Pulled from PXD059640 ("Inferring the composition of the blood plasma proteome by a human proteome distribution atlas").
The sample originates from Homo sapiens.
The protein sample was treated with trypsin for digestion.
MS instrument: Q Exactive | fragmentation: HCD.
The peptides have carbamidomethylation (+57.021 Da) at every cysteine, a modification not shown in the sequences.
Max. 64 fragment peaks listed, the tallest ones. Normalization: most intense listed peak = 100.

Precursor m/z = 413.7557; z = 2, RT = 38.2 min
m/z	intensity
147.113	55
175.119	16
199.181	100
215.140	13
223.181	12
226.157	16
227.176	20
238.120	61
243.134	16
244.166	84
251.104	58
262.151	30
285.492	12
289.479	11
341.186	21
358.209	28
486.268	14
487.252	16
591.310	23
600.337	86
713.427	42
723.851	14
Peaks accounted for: 147.11: y1, 244.17: y2, 358.21: y3, 487.25: y4, 600.34: y5, 713.43: y6, 227.18: b2, 226.16: y2-H2O, 341.19: y3-NH3, 199.18: a2, 215.14: internal IE-CO, 243.13: internal IE
Possible peptides:
* ILIENPK (confidence 0.50)
* LLLENPK (confidence 0.50)
Measured neutral mass: 825.497 Da